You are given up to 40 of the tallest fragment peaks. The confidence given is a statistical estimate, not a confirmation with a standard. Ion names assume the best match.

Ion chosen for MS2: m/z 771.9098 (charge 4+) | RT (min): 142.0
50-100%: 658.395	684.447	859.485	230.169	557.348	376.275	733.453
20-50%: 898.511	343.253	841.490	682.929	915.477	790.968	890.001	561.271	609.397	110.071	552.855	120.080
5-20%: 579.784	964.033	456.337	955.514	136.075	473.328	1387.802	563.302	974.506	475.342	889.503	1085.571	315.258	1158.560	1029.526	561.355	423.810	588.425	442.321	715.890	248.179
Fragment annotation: y1 376.275, y3^2+ 423.810, y5^2+ 552.855, y6^2+ 609.397, y7^2+ 682.929, y8^2+ 733.453, y9^2+ 790.968, y10^2+ 841.490, y11^2+ 898.511, y12^2+ 964.033, y14^2+ 1085.571, b1 343.253, b2 442.321, b3 557.348, b4 658.395, b6 915.477, b7 1029.526, b8 1158.560, y11-H2O^2+ 889.503, y11-NH3^2+ 890.001, y12-NH3^2+ 955.514, a1 315.258, immonium F 120.080, intact tag 230.169
Rank 1: [TMT6plex]-IVDTPC[Carbamidomethyl]NEMNTDTFLEEIK[TMT6plex]K[TMT6plex] (firm)
Modifications: a TMT 6/10/11-plex tag on the N-terminus, carbamidomethylation on C6, a TMT 6/10/11-plex tag on K19 and a TMT 6/10/11-plex tag on K20; Formula: C126[13C]12H225N28[15N]3O43S2; Theoretical neutral mass: 3083.6128 Da; Intensity explained: 68%; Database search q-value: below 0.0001; Observed mass: 3083.610 Da; Order not shown by the fragments: P5-C6, I18-K19

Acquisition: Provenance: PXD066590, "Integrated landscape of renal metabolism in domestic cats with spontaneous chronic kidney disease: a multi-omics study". The sample material stems from Felis catus. Recorded for this sample: material: kidney cortex. Cleaved with trypsin. Tandem mass spectra were obtained on Orbitrap Fusion Lumos.